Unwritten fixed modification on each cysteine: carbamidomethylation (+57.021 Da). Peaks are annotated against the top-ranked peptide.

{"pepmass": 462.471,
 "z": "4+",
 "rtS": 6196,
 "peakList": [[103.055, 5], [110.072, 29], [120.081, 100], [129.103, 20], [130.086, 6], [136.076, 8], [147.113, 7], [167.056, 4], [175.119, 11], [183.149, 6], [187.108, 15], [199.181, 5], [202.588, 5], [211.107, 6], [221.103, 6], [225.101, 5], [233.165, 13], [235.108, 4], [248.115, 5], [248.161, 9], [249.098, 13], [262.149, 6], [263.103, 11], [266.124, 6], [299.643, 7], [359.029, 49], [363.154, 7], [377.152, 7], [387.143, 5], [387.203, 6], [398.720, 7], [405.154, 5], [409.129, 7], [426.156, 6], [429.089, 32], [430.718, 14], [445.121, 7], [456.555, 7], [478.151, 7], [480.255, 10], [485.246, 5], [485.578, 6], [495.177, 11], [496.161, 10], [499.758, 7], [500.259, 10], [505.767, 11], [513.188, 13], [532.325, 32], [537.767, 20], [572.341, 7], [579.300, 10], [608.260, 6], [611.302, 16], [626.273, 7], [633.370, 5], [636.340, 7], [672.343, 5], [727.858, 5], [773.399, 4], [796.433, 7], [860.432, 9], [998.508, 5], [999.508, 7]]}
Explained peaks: 110.072 is imm. H | 120.081 is imm. F | 129.103 is y1-H2O | 130.086 is y1-NH3 | 147.113 is y1 | 187.108 is int. VS | 225.101 is int. SH | 235.108 is int. FD-CO | 248.115 is b2-H2O | 248.161 is y2 | 249.098 is b2-NH3 | 263.103 is int. FD | 266.124 is b2 | 387.203 is y6^2 | 398.720 is y7-CH4SO^2 | 409.129 is b3-NH3 | 426.156 is b3 | 430.718 is y7^2 | 480.255 is y8^2 | 495.177 is b4-H2O | 496.161 is b4-NH3 | 505.767 is y9-CH4SO^2 | 513.188 is b4 | 537.767 is y9^2 | 572.341 is y5-CH4SO | 579.300 is y10-CH4SO^2 | 608.260 is b5-H2O | 611.302 is y10^2 | 626.273 is b5 | 636.340 is y5 | 773.399 is y6 | 796.433 is y7-CH4SO | 860.432 is y7
Ranked matches:
- QHCSLFDVSHM[+15.9949]LQTK: high
Modifications: oxidation on M11
Share of listed intensity explained: 59%
Bond coverage: 11 of 14
Order not shown by the fragments: Q1-H2, M11-Q13

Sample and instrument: This one is from Homo sapiens. Experimental condition: method: Q Exactive, LC-MS/MS. Protease for the digest: trypsin. Fragment ions were generated by HCD.